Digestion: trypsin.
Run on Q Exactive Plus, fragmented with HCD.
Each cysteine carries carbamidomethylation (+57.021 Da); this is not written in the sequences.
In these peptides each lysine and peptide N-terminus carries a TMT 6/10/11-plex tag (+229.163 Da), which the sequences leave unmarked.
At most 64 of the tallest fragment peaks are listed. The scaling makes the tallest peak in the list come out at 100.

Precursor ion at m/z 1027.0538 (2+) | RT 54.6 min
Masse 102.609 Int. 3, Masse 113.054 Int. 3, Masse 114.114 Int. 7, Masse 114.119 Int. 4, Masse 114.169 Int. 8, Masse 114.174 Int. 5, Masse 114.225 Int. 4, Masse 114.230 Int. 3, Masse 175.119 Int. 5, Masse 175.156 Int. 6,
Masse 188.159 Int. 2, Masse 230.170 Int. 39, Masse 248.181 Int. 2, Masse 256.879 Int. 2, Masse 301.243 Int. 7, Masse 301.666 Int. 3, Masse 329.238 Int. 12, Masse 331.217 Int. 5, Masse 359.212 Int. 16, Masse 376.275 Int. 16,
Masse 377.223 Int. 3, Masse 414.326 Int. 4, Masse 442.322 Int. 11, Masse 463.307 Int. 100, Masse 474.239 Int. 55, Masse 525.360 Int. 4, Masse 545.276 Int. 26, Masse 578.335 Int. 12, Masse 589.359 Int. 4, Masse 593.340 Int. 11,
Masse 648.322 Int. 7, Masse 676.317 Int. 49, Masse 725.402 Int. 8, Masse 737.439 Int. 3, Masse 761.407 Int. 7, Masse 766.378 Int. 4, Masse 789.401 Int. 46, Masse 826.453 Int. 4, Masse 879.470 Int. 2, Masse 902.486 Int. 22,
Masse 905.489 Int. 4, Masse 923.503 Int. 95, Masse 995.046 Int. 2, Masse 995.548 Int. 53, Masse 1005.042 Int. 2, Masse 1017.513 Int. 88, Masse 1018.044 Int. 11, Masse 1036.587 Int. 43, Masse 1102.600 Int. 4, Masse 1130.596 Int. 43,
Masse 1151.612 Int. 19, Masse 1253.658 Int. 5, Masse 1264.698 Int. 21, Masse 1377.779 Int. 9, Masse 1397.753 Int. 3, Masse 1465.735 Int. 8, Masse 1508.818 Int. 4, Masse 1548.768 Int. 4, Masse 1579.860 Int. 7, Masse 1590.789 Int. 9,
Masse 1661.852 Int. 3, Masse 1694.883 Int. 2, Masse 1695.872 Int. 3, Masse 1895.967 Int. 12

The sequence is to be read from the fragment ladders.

In neutral form, the 2+ precursor at m/z 1027.0538 has a mass of 2052.093 Da.

Beginning at water plus a proton (19.018), read the y ions from the C-terminus:
y1 376.275: +357.257 = K(+229.16)
y2 463.307: +87.032 = S
y3 578.335: +115.028 = D
y4 725.402: +147.067 = F
y5 826.453: +101.051 = T
y6 923.503: +97.050 = P
y7 1036.587: +113.084 = L/I
y8 1151.612: +115.025 = D
y9 1264.698: +113.086 = L/I
y10 1377.779: +113.081 = L/I
y11 1508.818: +131.039 = M
y12 1579.860: +71.042 = A
y13 1694.883: +115.023 = D
Between the last y ion and the whole peptide (MH+): 358.22 = E with the terminal +229.16

Start at 1.007 (a proton) and follow the b series from the N-terminus:
b1 359.212: +358.205 = E with the terminal +229.16
b2 474.239: +115.027 = D
b3 545.276: +71.037 = A
b4 676.317: +131.041 = M
b5 789.401: +113.084 = L/I
b6 902.486: +113.085 = L/I
b7 1017.513: +115.027 = D
b8 1130.596: +113.083 = L/I
b? 1590.789: +460.193 = a gap (residues unknown)
Going from the last b ion to the whole peptide (MH+ minus water): 444.30 = a mass that would fit K(+229.16) + S

The matched sequence, EDAMILDIPTFDSK, has a theoretical mass of 2052.085 Da. The steps do not tell L from I, so the letters chosen there are not shown by the ladders.

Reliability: 99%
Explained peaks: 230.17 = intact tag, 331.22 = a1+, 359.21 = b1+, 376.28 = y1+, 463.31 = y2+, 474.24 = b2+, 545.28 = b3+, 578.34 = y3+, 648.32 = a4+, 676.32 = b4+, 725.40 = y4+, 761.41 = a5+, 789.40 = b5+, 826.45 = y5+, 902.49 = b6+, 905.49 = y6-H2O+, 923.50 = y6+, 1017.51 = b7+, 1018.04 = precursor-H2O++, 1036.59 = y7+, 1102.60 = a8+, 1130.60 = b8+, 1151.61 = y8+, 1264.70 = y9+, 1377.78 = y10+, 1508.82 = y11+, 1579.86 = y12+, 1590.79 = b12+, 1694.88 = y13+, 1695.87 = y13+ M+1